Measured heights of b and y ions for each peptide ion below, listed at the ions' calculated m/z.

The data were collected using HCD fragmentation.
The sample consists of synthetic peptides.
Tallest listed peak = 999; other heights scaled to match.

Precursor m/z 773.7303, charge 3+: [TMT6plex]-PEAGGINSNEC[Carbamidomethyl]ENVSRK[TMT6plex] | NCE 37
376.276 <666>[y1] 416.764 <666>[y5^2] 456.266 <999>[b2] 527.303 <444>[b3] 561.300 <555>[y7^2]
584.324 <222>[b4] 619.409 <222>[y3] 625.822 <111>[y8^2] 641.346 <666>[b5] 754.430 <666>[b6]
783.381 <222>[y11^2] 832.520 <111>[y5] 868.473 <555>[b7] 896.944 <444>[y14^2] 932.463 <555>[y15^2]
955.505 <111>[b8] 996.984 <222>[y16^2] 1069.548 <111>[b9] 1121.594 <111>[y7] 1198.590 <222>[b10]

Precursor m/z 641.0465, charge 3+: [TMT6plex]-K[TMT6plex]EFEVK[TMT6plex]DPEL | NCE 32
358.197 <666>[y3] 358.739 <666>[b2^2] 432.273 <333>[b3^2] 496.794 <832>[b4^2] 546.329 <333>[b5^2]
724.958 <333>[b6^2] 782.471 <999>[b7^2] 929.551 <167>[y6]

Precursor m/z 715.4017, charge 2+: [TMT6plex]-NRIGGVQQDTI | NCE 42
132.102 <120>[y1] 233.150 <170>[y2] 344.213 <80>[b1] 364.224 <140>[b5^2] 413.758 <110>[b6^2]
477.788 <360>[b7^2] 500.314 <120>[b2] 541.817 <210>[b8^2] 599.331 <999>[b9^2] 613.398 <20>[b3]
649.854 <40>[b10^2] 670.420 <30>[b4] 727.441 <100>[b5] 826.510 <120>[b6] 954.568 <120>[b7]
1082.627 <30>[b8] 1086.590 <10>[y10] 1197.654 <70>[b9]

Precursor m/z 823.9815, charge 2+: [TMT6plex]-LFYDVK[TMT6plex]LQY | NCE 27
343.254 <278>[b1] 490.323 <222>[b2] 612.873 <333>[b6^2] 653.386 <111>[b3] 669.415 <500>[b7^2]
733.445 <999>[b8^2] 768.413 <611>[b4] 780.482 <166>[y4] 867.481 <111>[b5] 879.550 <611>[y5]
994.577 <166>[y6] 1157.640 <222>[y7] 1304.709 <389>[y8]

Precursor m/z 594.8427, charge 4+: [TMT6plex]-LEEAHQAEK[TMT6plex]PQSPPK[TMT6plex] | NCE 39
237.168 <60>[y2^2] 285.694 <220>[y3^2] 343.254 <90>[b1] 376.276 <360>[y1] 405.221 <380>[b5^2]
441.766 <40>[y6^2] 469.251 <470>[b6^2] 472.297 <210>[b2] 473.328 <609>[y2] 498.949 <250>[b9^3]
504.769 <150>[b7^2] 531.300 <20>[b10^3] 568.998 <50>[y11^3] 569.291 <140>[b8^2] 570.381 <659>[y3]
573.986 <70>[b11^3] 592.677 <10>[y12^3] 601.339 <649>[b3] 602.997 <40>[b12^3] 620.395 <210>[y7^2]
635.691 <10>[y13^3] 657.413 <290>[y4] 672.377 <999>[b4] 684.916 <160>[y8^2] 720.435 <500>[y9^2]
747.919 <130>[b9^2] 784.464 <230>[y10^2] 785.472 <70>[y5] 796.446 <10>[b10^2] 809.435 <210>[b5]
852.994 <20>[y11^2] 860.475 <40>[b11^2] 882.525 <280>[y6] 903.991 <20>[b12^2] 937.494 <20>[b6]
1008.531 <10>[b7] 1137.574 <30>[b8]